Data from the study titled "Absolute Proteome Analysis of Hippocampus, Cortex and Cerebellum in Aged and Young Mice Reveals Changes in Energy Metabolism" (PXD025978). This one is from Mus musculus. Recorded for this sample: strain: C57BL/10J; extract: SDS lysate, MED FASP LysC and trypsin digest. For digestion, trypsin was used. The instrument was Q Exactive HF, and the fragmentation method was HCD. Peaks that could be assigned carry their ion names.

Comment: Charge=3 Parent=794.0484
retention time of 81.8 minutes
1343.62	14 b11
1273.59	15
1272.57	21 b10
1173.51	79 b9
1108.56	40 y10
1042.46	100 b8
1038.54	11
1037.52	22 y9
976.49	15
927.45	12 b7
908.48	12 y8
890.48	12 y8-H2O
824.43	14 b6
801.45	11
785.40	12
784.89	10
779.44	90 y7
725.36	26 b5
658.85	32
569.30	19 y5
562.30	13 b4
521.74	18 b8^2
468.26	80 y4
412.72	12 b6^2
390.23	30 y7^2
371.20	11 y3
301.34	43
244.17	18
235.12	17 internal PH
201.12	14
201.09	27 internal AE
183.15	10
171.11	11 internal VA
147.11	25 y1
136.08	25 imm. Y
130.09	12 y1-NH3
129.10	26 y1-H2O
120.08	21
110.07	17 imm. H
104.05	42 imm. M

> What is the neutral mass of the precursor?
A neutral mass of 2379.123 Da follows from (m/z − 1.00728) × 3.

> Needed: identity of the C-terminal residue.
K, lysine.

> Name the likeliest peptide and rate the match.
RYIEYVCDMVAEEPITPHSK [0.99]